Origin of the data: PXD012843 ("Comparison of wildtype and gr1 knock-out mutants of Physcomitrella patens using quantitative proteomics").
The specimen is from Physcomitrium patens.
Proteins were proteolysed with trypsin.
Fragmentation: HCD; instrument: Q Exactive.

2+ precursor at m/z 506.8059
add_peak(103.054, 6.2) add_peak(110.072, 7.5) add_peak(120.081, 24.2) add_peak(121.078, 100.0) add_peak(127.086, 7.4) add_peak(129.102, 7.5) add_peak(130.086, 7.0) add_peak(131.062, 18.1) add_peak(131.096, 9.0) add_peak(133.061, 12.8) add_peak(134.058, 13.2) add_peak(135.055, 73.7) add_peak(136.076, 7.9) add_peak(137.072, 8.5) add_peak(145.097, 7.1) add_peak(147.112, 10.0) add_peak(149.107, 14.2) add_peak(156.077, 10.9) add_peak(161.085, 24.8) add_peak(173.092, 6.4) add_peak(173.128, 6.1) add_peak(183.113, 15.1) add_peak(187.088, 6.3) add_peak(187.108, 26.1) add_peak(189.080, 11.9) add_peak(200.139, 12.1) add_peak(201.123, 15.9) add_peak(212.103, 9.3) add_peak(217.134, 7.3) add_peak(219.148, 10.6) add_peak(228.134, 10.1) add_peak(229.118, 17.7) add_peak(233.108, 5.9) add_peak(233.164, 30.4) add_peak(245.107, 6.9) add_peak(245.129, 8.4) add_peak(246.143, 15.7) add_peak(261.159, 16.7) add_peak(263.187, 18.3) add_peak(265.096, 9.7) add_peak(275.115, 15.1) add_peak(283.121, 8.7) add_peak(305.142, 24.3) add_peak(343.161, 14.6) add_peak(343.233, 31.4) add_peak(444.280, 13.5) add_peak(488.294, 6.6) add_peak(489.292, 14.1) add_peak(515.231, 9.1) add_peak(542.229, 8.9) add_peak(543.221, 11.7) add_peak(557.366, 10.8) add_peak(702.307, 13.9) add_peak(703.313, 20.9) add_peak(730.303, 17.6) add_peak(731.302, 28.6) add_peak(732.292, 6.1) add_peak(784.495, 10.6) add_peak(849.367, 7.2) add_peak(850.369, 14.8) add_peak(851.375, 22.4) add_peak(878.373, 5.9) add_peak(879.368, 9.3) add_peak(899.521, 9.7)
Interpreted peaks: 147.112 [y1] | 343.233 [y3] | 444.280 [y4] | 557.366 [y5] | 784.495 [y7] | 899.521 [y8] | 229.118 [b2] | 343.161 [b3] | 129.102 [y1-18] | 130.086 [y1-17] | 201.123 [a2]
Proposed peptides:
1. LDNILTPVK (90%)
PTMs: none | Molecular formula: C46H81N11O14 | Calculated monoisotopic mass: 1011.5964 Da | Precursor mass error: +0.8 ppm | Intensity explained: 15% | Bond coverage: 7 of 8 | Neutral mass: 1011.597 Da | Stretches of unproven order: P7-V8